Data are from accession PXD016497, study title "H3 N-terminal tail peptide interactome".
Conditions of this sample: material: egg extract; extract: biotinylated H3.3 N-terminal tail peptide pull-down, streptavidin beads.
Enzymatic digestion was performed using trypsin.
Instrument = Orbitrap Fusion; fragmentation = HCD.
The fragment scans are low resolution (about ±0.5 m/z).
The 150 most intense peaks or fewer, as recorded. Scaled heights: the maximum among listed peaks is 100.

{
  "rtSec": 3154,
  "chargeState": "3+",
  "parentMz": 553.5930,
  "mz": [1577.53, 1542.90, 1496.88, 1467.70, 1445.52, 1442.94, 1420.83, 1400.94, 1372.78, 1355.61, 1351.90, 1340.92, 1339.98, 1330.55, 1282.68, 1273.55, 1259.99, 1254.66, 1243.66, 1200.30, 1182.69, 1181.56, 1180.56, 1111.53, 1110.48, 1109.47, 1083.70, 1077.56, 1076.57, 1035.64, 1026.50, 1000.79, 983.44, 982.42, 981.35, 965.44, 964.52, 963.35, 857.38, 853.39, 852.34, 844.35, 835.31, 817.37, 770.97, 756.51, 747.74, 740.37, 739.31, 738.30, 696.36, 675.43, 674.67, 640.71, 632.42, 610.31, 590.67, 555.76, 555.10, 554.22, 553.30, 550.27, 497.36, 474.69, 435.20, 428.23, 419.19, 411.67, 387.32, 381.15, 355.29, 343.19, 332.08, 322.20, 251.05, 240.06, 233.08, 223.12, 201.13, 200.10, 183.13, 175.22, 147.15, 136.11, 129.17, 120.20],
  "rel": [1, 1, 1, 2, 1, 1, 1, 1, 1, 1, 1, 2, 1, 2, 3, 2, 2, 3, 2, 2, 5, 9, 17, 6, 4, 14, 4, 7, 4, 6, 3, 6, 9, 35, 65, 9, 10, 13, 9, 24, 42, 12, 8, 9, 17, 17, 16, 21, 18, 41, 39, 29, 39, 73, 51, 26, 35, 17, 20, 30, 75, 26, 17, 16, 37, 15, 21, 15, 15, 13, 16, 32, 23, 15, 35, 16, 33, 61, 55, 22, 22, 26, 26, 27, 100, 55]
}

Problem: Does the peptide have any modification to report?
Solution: No modification to report.

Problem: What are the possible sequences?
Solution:
1. FCEVAKENGMDIFR	99%

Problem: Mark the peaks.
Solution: 120.20 Imm-F; 175.22 y1; 223.12 a2; 233.08 b2-H2O; 240.06 b4++; 251.05 b2; 322.20 y2; 435.20 y3; 550.27 y4; 590.67 y10++; 640.71 y11++; 738.30 y6; 739.31 y6 iso1; 756.51 y13++; 835.31 y7-NH3; 852.34 y7; 853.39 y7 iso1; 963.35 y8-H2O; 981.35 y8; 982.42 y8 iso1; 1109.47 y9 or b10; 1180.56 y10; 1181.56 y10 iso1